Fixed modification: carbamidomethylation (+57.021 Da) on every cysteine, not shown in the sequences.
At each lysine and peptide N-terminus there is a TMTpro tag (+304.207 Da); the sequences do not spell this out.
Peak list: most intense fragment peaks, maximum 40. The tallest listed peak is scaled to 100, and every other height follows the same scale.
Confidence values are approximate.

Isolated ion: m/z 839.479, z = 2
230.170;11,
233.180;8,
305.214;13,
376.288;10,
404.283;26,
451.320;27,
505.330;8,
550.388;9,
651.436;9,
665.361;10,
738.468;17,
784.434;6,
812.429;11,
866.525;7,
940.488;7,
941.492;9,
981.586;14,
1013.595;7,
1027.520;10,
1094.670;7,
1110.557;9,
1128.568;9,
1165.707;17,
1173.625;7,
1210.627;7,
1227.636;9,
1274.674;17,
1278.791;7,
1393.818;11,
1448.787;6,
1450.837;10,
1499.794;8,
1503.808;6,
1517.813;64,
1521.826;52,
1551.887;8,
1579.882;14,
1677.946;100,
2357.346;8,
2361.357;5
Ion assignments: 451.320: y1, 550.388: y2, 651.436: y3, 738.468: y4, 866.525: y5, 1013.595: y6, 1173.625: y7, 1274.674: y8, 404.283: b1, 505.330: b2, 665.361: b3, 812.429: b4, 940.488: b5, 1027.520: b6, 1128.568: b7, 1227.636: b8, 1110.557: b7-H2O, 376.288: a1, 784.434: a4, 1677.946: precursor, 305.214: intact tag, 941.492: b5 M+1
Leading candidate: VTCFQSTVK - secure, 99%
Modifications: only the fixed ones | Calculated mass: 1676.9417 Da | Matched intensity: 56% | Measured neutral mass: 1676.943 Da | Order taken from the database: none

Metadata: Species of origin: Rattus norvegicus. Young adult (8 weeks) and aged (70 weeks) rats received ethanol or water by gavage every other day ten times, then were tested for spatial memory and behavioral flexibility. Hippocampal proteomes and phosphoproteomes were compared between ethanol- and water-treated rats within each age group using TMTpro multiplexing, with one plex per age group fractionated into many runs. Sample details: material: hippocampus; time: aged (70 weeks old at start); tmt mix: ethanol gavage and water gavage rats; fraction: 13. The peptides come from proteins digested with trypsin. Analysis was carried out on Q Exactive HF.